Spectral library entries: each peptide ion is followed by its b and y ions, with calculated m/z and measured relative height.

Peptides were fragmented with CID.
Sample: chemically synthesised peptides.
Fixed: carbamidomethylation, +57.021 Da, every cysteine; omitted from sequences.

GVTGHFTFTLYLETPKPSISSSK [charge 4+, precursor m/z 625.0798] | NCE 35
204.608 : 1 [y4++]
234.145 : 1 [y2]
258.145 : 1 [b3]
261.150 : 1 [y5++]
278.496 : 1 [y8+++]
300.150 : 2 [b6++]
304.666 : 1 [y6++]
315.166 : 1 [b4]
321.177 : 1 [y3]
344.529 : 1 [y10+++]
353.193 : 2 [y7++]
387.543 : 1 [y11+++]
408.209 : 2 [y4]
417.240 : 2 [y8++]
424.208 : 4 [b8++]
425.238 : 2 [y12+++]
452.225 : 2 [b5]
465.766 : 10 [y9++]
474.732 : 6 [b9++]
479.593 : 13 [y13+++]
516.290 : 12 [y10++]
517.287 : 6 [y14+++]
521.293 : 2 [y5]
531.274 : 25 [b10++]
550.970 : 12 [y15+++]
580.812 : 18 [y11++]
598.314 : 13 [b16+++]
599.294 : 13 [b6]
599.993 : 16 [y16+++]
608.325 : 14 [y6]
612.806 : 14 [b11++]
630.665 : 1 [b17+++]
633.675 : 1 [y17+++]
637.354 : 34 [y12++]
669.348 : 8 [b12++]
697.370 : 3 [b19+++]
700.341 : 6 [b7]
705.378 : 4 [y7]
718.885 : 100 [y13++]
726.381 : 3 [b20+++]
728.384 : 5 [y19+++]
733.869 : 9 [b13++]
747.391 : 9 [y20+++]
755.391 : 3 [b21+++]
775.427 : 32 [y14++]
784.393 : 6 [b14++]
784.402 : 6 [b22+++]
825.951 : 16 [y15++]
832.920 : 3 [b15++]
833.473 : 3 [y8]
847.410 : 5 [b8]
896.967 : 2 [b16++]
899.485 : 4 [y16++]
930.525 : 3 [y9]
945.493 : 1 [b17++]
948.457 : 5 [b9]
1023.543 : 3 [y18++]
1045.552 : 1 [b19++]
1061.542 : 3 [b10]
1120.583 : 1 [y20++]
1132.583 : 1 [b21++]
1160.616 : 1 [y11]
1224.605 : 1 [b11]

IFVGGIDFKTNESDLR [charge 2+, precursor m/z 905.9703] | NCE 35
261.160 : 1 [b2]
288.203 : 50 [y2]
360.228 : 4 [b3]
403.230 : 3 [y3]
417.250 : 6 [b4]
474.271 : 12 [b5]
489.276 : 3 [b9++]
490.262 : 16 [y4]
555.283 : 18 [y9++]
587.355 : 9 [b6]
612.796 : 6 [y10++]
619.305 : 7 [y5]
661.343 : 5 [b12++]
669.338 : 3 [y11++]
697.849 : 13 [y12++]
702.382 : 30 [b7]
704.859 : 8 [b13++]
726.360 : 50 [y13++]
733.348 : 27 [y6]
762.372 : 4 [b14++]
775.894 : 100 [y14++]
818.914 : 8 [b15++]
834.395 : 65 [y7]
849.428 : 57 [y15++]
849.451 : 57 [b8]
962.490 : 36 [y8]
977.545 : 15 [b9]
1078.593 : 14 [b10]
1109.559 : 92 [y9]
1192.636 : 8 [b11]
1224.585 : 71 [y10]
1321.679 : 14 [b12]
1337.670 : 10 [y11]
1394.691 : 10 [y12]
1408.711 : 2 [b13]
1451.713 : 24 [y13]
1523.738 : 88 [b14]
1550.781 : 12 [y14]
1636.822 : 5 [b15]

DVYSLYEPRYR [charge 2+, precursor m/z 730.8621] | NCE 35
215.103 : 1 [b2]
338.182 : 3 [y2]
378.166 : 3 [b3]
442.225 : 2 [y6++]
465.198 : 3 [b4]
494.283 : 1 [y3]
498.767 : 4 [y7++]
542.283 : 8 [y8++]
562.275 : 1 [b9++]
578.282 : 2 [b5]
591.336 : 52 [y4]
623.814 : 14 [y9++]
673.349 : 100 [y10++]
720.379 : 3 [y5]
741.345 : 1 [b6]
870.388 : 2 [b7]
883.442 : 8 [y6]
967.441 : 1 [b8]
996.526 : 2 [y7]
1083.558 : 3 [y8]
1123.542 : 3 [b9]
1246.621 : 1 [y9]
1286.605 : 3 [b10]

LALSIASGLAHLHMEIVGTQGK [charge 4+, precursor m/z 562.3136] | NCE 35
166.600 : 1 [y3++]
185.128 : 4 [b2]
204.134 : 1 [y2]
217.124 : 1 [y4++]
295.169 : 1 [y6++]
298.213 : 1 [b3]
332.193 : 1 [y3]
351.711 : 1 [y7++]
367.190 : 1 [y10+++]
385.245 : 1 [b4]
404.885 : 1 [y11+++]
416.232 : 1 [y8++]
428.919 : 1 [b13+++]
433.241 : 1 [y4]
450.571 : 1 [y12+++]
472.599 : 1 [b14+++]
474.250 : 1 [y13+++]
481.752 : 1 [y9++]
490.262 : 2 [y5]
498.329 : 1 [b5]
511.945 : 1 [y14+++]
515.613 : 1 [b15+++]
517.803 : 1 [b11++]
530.952 : 1 [y15+++]
550.282 : 1 [y10++]
553.308 : 3 [b16+++]
569.366 : 1 [b6]
574.345 : 1 [b12++]
583.642 : 7 [y17+++]
586.331 : 1 [b17+++]
589.330 : 2 [y6]
605.338 : 1 [b18+++]
606.824 : 1 [y11++]
621.337 : 9 [y18+++]
642.875 : 1 [b13++]
656.398 : 1 [b7]
675.353 : 1 [y12++]
688.042 : 100 [y20+++]
700.714 : 1 [b21+++]
702.414 : 1 [y7]
708.395 : 1 [b14++]
710.872 : 1 [y13++]
711.721 : 18 [y21+++]
713.419 : 1 [b8]
767.414 : 1 [y14++]
772.916 : 1 [b15++]
795.925 : 1 [y15++]
826.503 : 1 [b9]
829.458 : 1 [b16++]
831.457 : 1 [y8]
839.441 : 3 [y16++]
874.959 : 3 [y17++]
878.993 : 1 [b17++]
897.540 : 1 [b10]
907.503 : 1 [b18++]
931.501 : 1 [y18++]
958.027 : 1 [b19++]
962.498 : 1 [y9]
975.017 : 1 [y19++]
1031.559 : 1 [y20++]
1099.556 : 1 [y10]
1147.683 : 1 [b12]
1349.699 : 1 [y12]

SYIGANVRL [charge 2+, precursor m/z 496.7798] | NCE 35
251.103 : 50 [b2]
251.161 : 50 [y4++]
286.679 : 1 [y5++]
288.203 : 9 [y2]
315.190 : 1 [y6++]
364.187 : 31 [b3]
371.732 : 67 [y7++]
387.271 : 6 [y3]
421.208 : 6 [b4]
431.233 : 23 [b8++]
453.264 : 2 [y8++]
492.245 : 1 [b5]
501.314 : 10 [y4]
572.352 : 13 [y5]
606.288 : 2 [b6]
629.373 : 100 [y6]
705.357 : 4 [b7]
742.457 : 62 [y7]
861.458 : 4 [b8]
905.520 : 1 [y8]

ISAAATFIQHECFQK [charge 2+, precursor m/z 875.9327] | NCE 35
272.160 : 2 [b3]
275.171 : 3 [y2]
343.198 : 3 [b4]
414.235 : 5 [b5]
422.240 : 10 [y3]
488.719 : 2 [y7++]
515.282 : 2 [b6]
520.780 : 1 [b10++]
545.261 : 3 [y8++]
582.270 : 43 [y4]
585.301 : 1 [b11++]
618.795 : 9 [y9++]
662.351 : 14 [b7]
665.316 : 3 [b12++]
669.319 : 28 [y10++]
704.838 : 39 [y11++]
711.313 : 47 [y5]
738.851 : 4 [b13++]
740.356 : 40 [y12++]
775.875 : 42 [y13++]
819.391 : 48 [y14++]
848.372 : 100 [y6]
903.493 : 7 [b9]
976.431 : 72 [y7]
1040.552 : 24 [b10]
1089.515 : 100 [y8]
1169.595 : 38 [b11]
1236.583 : 77 [y9]
1329.626 : 21 [b12]
1337.631 : 71 [y10]
1408.668 : 29 [y11]
1476.694 : 22 [b13]
1479.705 : 6 [y12]
1550.742 : 3 [y13]
1604.753 : 18 [b14]
1637.774 : 1 [y14]

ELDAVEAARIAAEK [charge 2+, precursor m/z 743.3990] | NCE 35
243.134 : 1 [b2]
276.155 : 6 [y2]
347.193 : 14 [y3]
358.161 : 5 [b3]
415.248 : 8 [y8++]
418.230 : 10 [y4]
429.198 : 9 [b4]
478.246 : 3 [b9++]
479.769 : 6 [y9++]
528.266 : 6 [b5]
529.304 : 7 [y10++]
531.314 : 10 [y5]
534.788 : 2 [b10++]
564.822 : 82 [y11++]
570.306 : 2 [b11++]
605.825 : 2 [b12++]
622.336 : 41 [y12++]
657.309 : 5 [b6]
670.346 : 5 [b13++]
678.878 : 31 [y13++]
687.415 : 19 [y6]
728.346 : 2 [b7]
758.452 : 24 [y7]
799.383 : 1 [b8]
829.489 : 49 [y8]
955.484 : 16 [b9]
958.532 : 100 [y9]
1057.600 : 31 [y10]
1068.568 : 14 [b10]
1128.637 : 9 [y11]
1139.605 : 30 [b11]
1210.643 : 31 [b12]
1243.664 : 13 [y12]
1339.685 : 33 [b13]
1356.748 : 2 [y13]

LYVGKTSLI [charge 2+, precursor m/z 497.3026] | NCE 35
245.186 : 1 [y2]
277.155 : 52 [b2]
281.173 : 1 [b5++]
281.184 : 1 [y5++]
332.218 : 1 [y3]
359.229 : 2 [y7++]
375.213 : 1 [b7++]
376.223 : 14 [b3]
431.755 : 8 [b8++]
433.245 : 3 [b4]
433.266 : 3 [y4]
440.761 : 4 [y8++]
561.340 : 3 [b5]
561.361 : 3 [y5]
618.382 : 36 [y6]
662.387 : 1 [b6]
717.451 : 100 [y7]
749.419 : 2 [b7]
862.503 : 13 [b8]
880.514 : 2 [y8]